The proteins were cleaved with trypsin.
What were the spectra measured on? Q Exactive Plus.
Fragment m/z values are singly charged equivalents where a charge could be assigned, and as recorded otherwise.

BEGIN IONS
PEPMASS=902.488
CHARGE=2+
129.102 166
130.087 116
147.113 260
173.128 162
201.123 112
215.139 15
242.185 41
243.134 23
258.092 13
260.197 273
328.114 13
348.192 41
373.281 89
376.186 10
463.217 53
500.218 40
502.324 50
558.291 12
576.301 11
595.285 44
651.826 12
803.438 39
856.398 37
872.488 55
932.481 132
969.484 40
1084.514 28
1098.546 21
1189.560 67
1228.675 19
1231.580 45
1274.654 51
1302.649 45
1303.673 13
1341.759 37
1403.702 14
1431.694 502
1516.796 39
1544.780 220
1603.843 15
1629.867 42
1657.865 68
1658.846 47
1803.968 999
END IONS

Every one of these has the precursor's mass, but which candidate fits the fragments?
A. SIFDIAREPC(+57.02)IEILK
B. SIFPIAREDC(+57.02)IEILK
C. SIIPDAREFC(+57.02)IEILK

SIFDIAREPC(+57.02)IEILK, candidate A. Matches (b and y ions) = 21 for A, 14 for B and 13 for C.

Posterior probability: 99%
Explained peaks:
mz,ion
129.102,y1-H2O
130.087,y1-NH3
147.113,y1
173.128,a2
201.123,b2
215.139,int(IE-CO)
242.185,y2-H2O
243.134,int(IE)
258.092,int(PC(+57.02))
260.197,y2
348.192,b3
373.281,y3
376.186,int(IFD)
463.217,b4
500.218,int(EPC(+57.02)I)
502.324,y4
558.291,b5-H2O
576.301,b5
595.285,b10++
651.826,b11++
803.438,b7
872.488,y7
932.481,b8
1189.560,b10
1228.675,y10
1274.654,a11
1302.649,b11
1341.759,y11
1403.702,a12
1431.694,b12
1544.780,b13
1603.843,y13
1629.867,a14
1657.865,b14
1803.968,parent